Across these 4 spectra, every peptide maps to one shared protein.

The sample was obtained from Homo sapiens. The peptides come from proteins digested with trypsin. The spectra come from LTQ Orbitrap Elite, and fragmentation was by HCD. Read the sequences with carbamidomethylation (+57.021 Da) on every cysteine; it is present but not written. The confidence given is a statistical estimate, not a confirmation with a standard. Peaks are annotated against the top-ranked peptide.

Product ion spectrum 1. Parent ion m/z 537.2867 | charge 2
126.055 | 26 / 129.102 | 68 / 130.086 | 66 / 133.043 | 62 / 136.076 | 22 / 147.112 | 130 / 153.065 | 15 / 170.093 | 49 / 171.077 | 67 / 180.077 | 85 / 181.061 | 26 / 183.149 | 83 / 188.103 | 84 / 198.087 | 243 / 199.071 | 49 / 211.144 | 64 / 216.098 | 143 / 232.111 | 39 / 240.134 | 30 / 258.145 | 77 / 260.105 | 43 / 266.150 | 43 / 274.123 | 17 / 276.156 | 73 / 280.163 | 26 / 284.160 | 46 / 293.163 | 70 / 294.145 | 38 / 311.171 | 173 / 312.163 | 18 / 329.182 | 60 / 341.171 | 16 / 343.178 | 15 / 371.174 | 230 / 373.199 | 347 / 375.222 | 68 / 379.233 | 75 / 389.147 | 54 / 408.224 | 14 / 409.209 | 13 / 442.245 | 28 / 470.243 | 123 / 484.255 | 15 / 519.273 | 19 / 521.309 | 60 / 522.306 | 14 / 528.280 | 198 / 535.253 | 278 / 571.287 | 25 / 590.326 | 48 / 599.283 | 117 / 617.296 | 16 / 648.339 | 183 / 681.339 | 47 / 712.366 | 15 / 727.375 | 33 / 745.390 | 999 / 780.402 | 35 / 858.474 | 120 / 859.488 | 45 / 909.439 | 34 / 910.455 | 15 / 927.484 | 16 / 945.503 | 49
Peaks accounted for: 129.102 y1-H2O, 130.086 y1-NH3, 133.043 imm C(cam), 147.112 y1, 183.149 int(IP-CO), 188.103 a2, 198.087 b2-H2O, 199.071 b2-NH3, 211.144 int(IP), 216.098 b2, 232.111 int(CV-CO), 258.145 y2-H2O, 260.105 int(CV), 274.123 int(LC), 276.156 y2, 311.171 b3-H2O, 329.182 b3, 371.174 int(PLC), 373.199 y6++, 375.222 y3, 389.147 int(CVE), 408.224 b4-H2O, 409.209 b4-NH3, 470.243 int(PLCV), 484.255 int(IPLC), 521.309 b5-H2O, 528.280 parent-H2O++, 535.253 y4, 599.283 int(PLCVE), 648.339 y5, 681.339 b6-H2O, 727.375 y6-H2O, 745.390 y6, 780.402 b7-H2O, 858.474 y7, 945.503 y8
Top hit: QSIPLCVEK, probability 99%

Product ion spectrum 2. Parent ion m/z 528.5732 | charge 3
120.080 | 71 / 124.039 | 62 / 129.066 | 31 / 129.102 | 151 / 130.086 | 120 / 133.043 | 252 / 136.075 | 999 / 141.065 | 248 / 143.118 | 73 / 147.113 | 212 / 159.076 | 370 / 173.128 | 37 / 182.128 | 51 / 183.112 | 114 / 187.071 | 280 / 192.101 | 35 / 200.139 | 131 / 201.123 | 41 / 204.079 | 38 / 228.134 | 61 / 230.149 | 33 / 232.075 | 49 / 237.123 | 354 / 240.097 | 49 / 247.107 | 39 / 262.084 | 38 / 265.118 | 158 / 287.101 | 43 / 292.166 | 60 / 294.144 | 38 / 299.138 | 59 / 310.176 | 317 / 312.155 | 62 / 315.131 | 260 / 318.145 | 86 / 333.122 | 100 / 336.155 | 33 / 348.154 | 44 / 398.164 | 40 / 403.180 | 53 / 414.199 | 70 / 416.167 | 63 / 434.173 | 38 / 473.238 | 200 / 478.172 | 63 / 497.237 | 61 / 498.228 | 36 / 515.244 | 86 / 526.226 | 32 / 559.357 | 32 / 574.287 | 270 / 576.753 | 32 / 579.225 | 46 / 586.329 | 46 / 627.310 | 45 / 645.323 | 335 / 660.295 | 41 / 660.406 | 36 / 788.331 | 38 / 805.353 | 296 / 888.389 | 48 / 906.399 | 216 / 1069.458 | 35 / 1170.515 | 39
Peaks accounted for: 129.102 y1-H2O, 130.086 y1-NH3, 133.043 imm C(cam), 136.075 imm Y, 147.113 y1, 159.076 a2, 173.128 int(VT-CO), 183.112 int(VT-H2O), 187.071 b2, 200.139 int(QV-CO), 201.123 int(VT), 204.079 int(CA-CO), 228.134 int(QV), 232.075 int(CA), 237.123 y3++, 247.107 int(TY-H2O), 262.084 int(TC), 265.118 int(TY), 292.166 y2-H2O, 310.176 y2, 315.131 b3, 318.145 int(ATY-H2O), 333.122 int(TCA), 336.155 int(ATY), 403.180 y6++, 414.199 b4, 434.173 int(TCAT), 473.238 y3, 497.237 b5-H2O, 515.244 b5, 526.226 y8-H2O++, 574.287 y4, 576.753 y9-H2O++, 627.310 y5-H2O, 645.323 y5, 660.295 b6-H2O, 788.331 y6-NH3, 805.353 y6, 888.389 y7-H2O, 906.399 y7, 1069.458 y8, 1170.515 y9
Top hit: GEQVTYTCATYYK, probability 99%

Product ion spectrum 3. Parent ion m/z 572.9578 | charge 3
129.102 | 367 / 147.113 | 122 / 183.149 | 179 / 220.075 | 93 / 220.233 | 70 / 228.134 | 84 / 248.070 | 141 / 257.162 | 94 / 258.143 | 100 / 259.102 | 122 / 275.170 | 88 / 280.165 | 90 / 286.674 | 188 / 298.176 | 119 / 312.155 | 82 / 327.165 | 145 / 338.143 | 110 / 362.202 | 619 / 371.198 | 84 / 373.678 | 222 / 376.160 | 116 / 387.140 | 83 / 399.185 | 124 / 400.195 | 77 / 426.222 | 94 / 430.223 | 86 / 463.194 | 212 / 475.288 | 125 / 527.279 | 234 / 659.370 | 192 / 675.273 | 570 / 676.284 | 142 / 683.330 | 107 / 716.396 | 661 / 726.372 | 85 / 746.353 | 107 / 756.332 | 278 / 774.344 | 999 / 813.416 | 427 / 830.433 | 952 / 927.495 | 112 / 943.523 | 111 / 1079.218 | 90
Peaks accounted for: 129.102 y1-H2O, 147.113 y1, 220.075 a2, 228.134 int(IN), 248.070 b2, 257.162 y2-H2O, 258.143 y2-NH3, 259.102 int(NGS), 275.170 y2, 280.165 int(SPI-H2O), 286.674 y5++, 298.176 int(SPI), 312.155 int(PDV), 338.143 b6++, 362.202 y3, 376.160 b3, 399.185 int(SPDV), 463.194 b4, 475.288 y4, 659.370 y6, 675.273 b6, 716.396 y7, 746.353 a7, 756.332 b7-H2O, 774.344 b7, 813.416 y8-NH3, 830.433 y8, 943.523 y9
Top hit: SCKSPDVINGSPISQK, probability 99%

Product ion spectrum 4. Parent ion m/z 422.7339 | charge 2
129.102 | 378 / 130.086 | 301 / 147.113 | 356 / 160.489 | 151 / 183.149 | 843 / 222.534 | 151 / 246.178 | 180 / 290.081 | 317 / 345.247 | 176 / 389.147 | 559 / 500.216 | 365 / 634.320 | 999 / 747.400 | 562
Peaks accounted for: 129.102 y1-H2O, 130.086 y1-NH3, 147.113 y1, 183.149 a2, 246.178 y2, 290.081 int(CE), 345.247 y3, 389.147 int(CEV), 500.216 b4, 634.320 y5, 747.400 y6
Top hit: PICEVVK, probability 99%

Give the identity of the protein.
Complement factor H (CFH, P08603).

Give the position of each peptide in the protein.
PICEVVK (139-145), SCKSPDVINGSPISQK (209-224), QSIPLCVEK (859-867), GEQVTYTCATYYK (1011-1023).

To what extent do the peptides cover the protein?
4% (45 of 1231 residues).